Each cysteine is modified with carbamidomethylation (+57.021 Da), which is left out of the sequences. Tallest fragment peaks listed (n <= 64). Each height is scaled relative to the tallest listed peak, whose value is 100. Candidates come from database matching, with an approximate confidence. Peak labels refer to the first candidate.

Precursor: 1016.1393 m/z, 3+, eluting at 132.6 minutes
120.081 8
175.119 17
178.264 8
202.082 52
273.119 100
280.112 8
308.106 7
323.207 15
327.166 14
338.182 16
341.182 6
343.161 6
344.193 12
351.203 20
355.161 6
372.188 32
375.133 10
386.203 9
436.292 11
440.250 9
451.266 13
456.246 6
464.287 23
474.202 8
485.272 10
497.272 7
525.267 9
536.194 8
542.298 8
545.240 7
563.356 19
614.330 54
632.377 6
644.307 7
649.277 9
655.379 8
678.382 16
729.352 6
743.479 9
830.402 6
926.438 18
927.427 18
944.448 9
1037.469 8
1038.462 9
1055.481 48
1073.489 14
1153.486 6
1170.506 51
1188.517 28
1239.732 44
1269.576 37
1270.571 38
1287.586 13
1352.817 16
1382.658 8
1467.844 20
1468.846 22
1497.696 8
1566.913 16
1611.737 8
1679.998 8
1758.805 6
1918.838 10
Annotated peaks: 175.119 = y1+ | 338.182 = y2+ | 451.266 = y3+ | 614.330 = y4+ | 729.352 = y5+ | 830.402 = y6+ | 944.448 = y7+ | 1073.489 = y8+ | 1188.517 = y9+ | 1287.586 = y10+ | 1497.696 = y12+ | 1611.737 = y13+ | 1758.805 = y14+ | 1918.838 = y15+ | 202.082 = b2+ | 273.119 = b3+ | 372.188 = b4+ | 485.272 = b5+ | 542.298 = b6+ | 655.379 = b7+ | 926.438 = y7-H2O+ | 927.427 = y7-NH3+ | 1055.481 = y8-H2O+ | 1170.506 = y9-H2O+ | 1269.576 = y10-H2O+ | 1382.658 = y11-H2O+ | 355.161 = b4-NH3+ | 525.267 = b6-NH3+ | 344.193 = a4+ | 280.112 = int CF-CO | 308.106 = int CF | 343.161 = int GLGD | 375.133 = int GDMA | 120.081 = immonium F | 1270.571 = y10-H2O+ 13C
Top candidate: SNAVLGLGDMAVCFNN[Ammonia-loss]LVDENTDYLYR
Confidence in the match: 0.50
Competing matches: SNAVLGLGDMAVCFN[Ammonia-loss]NLVDENTDYLYR - 0.20

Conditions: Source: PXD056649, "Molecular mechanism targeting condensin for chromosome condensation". Sample origin: Saccharomyces cerevisiae. Sample details: material: recombinant full-length Sgo1 with condensin holo-complex; treatment: BS3 crosslinking; extract: gel band, GluC then trypsin digest. Proteolytic enzyme: trypsin. Run on Orbitrap Fusion Lumos.